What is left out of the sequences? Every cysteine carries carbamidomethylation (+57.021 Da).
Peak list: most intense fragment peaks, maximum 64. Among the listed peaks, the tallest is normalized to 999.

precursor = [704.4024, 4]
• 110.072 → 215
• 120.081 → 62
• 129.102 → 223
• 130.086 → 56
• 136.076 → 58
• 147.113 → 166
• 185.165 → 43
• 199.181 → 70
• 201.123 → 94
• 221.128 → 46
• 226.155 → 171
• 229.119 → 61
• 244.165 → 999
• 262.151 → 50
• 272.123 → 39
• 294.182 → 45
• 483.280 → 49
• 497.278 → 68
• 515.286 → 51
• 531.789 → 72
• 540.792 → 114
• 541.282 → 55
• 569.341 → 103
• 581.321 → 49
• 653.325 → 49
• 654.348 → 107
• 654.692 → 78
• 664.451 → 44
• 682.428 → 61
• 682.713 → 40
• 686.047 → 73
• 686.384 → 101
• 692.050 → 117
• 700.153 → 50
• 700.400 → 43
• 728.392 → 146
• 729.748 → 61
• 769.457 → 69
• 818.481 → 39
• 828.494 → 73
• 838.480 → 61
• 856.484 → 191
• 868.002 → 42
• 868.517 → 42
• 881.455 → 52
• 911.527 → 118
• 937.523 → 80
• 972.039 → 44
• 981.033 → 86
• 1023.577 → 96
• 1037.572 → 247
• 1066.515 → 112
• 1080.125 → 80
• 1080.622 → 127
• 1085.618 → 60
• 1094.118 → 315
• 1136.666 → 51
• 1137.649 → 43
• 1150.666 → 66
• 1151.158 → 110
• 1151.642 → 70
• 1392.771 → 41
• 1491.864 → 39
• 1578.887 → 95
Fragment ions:
| m/z | ion |
|---|---|
| 244.165 | y2+ |
| 1094.118 | b20++ |
| 1037.572 | b19++ |
| 129.102 | y1-H2O+ |
| 110.072 | imm. H |
| 856.484 | b8+ |
| 226.155 | y2-H2O+ |
| 147.113 | y1+ |
| 911.527 | y17++ |
| 692.050 | b19+++ |
| 540.792 | b10++ |
| 1151.158 | b21++ iso1 |
| 654.348 | b18+++ |
| 569.341 | b5+ |
| 1023.577 | y19++ |
| 201.123 | internal-LS |
| 981.033 | b18++ |
| 937.523 | b17++ |
| 828.494 | a8+ |
| 531.789 | b10-H2O++ |
| 769.457 | b7+ |
| 497.278 | b9++ |
| 1150.666 | b21++ |
| 682.428 | b6+ |
| 729.748 | b20+++ |
| 838.480 | b8-H2O+ |
| 1085.618 | b20-NH3++ |
| 130.086 | y1-NH3+ |
| 515.286 | y5+ |
| 700.153 | precursor-NH3++++ |
| 581.321 | b11-H2O++ |
| 972.039 | b18-H2O++ |
| 700.400 | precursor-NH3++++ iso1 |
| 868.002 | y16++ |
| 682.713 | y19+++ |
| 272.123 | internal-VGD |
| 818.481 | y15++ |
Top hit: RGELLLSSHSVVIRPNDSLLIVGDPK, high, 99%
PTMs: none | Molecular formula: C124H212N36O38 | Calculated monoisotopic mass: 2813.5763 Da | Mass error: +1.5 ppm | Backbone bonds with an ion: 14 of 25 | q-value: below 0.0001 | Source protein: TrkA C-terminal domain protein (HCBAA847_1986, A0AAI8MP63) | Protein's organism: Helicobacter cinaedi | Measured neutral mass: 2813.580 Da

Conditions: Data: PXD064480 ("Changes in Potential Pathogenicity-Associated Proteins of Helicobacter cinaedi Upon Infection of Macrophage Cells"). The sample analysed here came from Helicobacter cinaedi CCUG 18818 = ATCC BAA-847. Experimental condition: strain: ATCC BAA-847. Protease for the digest: trypsin. Source instrument: Q Exactive HF.